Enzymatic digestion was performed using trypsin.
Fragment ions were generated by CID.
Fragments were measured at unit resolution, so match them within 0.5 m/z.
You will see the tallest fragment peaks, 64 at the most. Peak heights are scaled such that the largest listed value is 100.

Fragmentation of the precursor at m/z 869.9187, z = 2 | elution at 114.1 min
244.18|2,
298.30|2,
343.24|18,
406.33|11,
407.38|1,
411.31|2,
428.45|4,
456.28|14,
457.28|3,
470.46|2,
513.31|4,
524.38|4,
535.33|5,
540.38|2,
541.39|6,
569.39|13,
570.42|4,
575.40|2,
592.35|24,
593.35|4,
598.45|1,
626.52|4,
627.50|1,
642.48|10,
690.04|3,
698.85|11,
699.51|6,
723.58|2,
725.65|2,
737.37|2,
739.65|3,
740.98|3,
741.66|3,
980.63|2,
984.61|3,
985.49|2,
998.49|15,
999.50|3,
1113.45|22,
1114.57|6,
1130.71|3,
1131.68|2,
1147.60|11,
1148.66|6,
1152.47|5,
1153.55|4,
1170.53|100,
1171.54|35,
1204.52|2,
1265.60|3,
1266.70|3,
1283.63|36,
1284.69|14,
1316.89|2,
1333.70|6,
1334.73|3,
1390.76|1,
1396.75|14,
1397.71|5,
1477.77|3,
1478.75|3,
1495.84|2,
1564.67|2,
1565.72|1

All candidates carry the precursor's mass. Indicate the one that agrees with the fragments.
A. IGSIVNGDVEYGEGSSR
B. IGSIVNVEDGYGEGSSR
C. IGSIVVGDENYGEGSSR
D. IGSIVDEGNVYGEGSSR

Choose C, IGSIVVGDENYGEGSSR.

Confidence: 99%
Annotated peaks:
1170.53 → y11
1171.54 → y11 iso1
592.35 → y6
1113.45 → y10
343.24 → a4
998.49 → y9
569.39 → b6
406.33 → y4
1147.60 → b11
1148.66 → b11 iso1
1333.70 → b13
1114.57 → y10 iso1
541.39 → a6
1152.47 → y11-H2O
535.33 → y5
593.35 → y6 iso1
626.52 → b7
570.42 → b6 iso1
984.61 → b10
999.50 → y9 iso1
1130.71 → b11-NH3
1478.75 → b15 iso1
1334.73 → b13 iso1
1477.77 → b15
1204.52 → b12
737.37 → y7-H2O
985.49 → b10 iso1
1131.68 → b11-NH3 iso1
1390.76 → b14
627.50 → b7 iso1
407.38 → y4 iso1